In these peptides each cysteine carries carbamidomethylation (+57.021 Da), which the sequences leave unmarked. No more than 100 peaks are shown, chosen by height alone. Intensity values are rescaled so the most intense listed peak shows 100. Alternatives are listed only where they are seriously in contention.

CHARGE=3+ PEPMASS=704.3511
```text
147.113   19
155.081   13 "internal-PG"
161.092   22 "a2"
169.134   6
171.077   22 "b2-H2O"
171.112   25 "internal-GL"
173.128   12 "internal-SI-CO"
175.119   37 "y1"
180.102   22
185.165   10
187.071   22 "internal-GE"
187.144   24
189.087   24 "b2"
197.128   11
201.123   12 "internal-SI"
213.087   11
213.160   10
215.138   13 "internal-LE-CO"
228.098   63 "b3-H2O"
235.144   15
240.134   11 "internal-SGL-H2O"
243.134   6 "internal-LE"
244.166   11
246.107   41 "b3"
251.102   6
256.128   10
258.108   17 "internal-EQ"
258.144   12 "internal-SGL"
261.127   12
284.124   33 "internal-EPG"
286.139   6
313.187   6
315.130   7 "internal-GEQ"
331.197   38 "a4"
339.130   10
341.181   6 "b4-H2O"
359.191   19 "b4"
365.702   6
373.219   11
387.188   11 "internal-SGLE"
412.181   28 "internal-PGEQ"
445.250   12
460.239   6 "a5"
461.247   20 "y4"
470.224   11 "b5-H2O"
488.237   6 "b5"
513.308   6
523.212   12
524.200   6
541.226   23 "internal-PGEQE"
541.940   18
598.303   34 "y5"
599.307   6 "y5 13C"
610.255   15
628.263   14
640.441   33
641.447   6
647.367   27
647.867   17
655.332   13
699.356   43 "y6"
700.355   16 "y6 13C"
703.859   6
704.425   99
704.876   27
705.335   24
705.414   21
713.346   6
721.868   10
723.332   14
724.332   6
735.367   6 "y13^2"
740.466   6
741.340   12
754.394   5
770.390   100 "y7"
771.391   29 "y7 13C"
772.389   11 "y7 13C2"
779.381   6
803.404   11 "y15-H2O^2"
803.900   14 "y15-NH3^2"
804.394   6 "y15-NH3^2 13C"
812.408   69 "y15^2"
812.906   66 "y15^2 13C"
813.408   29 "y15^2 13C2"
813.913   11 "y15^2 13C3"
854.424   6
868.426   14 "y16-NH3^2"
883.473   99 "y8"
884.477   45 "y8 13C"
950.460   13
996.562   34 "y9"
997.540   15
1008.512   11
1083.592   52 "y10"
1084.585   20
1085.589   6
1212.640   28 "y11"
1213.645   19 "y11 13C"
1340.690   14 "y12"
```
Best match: TSGLEPGEQESIIATHNTAR
Confidence: confident
Other possibilities: none in contention
Molecular formula: C87H143N27O34; Theoretical neutral mass: 2110.0291 Da; Mass error: +1.1 ppm; Explained intensity: 65%; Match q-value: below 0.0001; Observed mass: 2110.031 Da

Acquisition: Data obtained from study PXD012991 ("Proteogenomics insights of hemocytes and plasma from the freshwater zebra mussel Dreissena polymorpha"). The biological source of the sample is Dreissena polymorpha. Enzymatic digestion was performed using trypsin. The measurements were made on Q Exactive.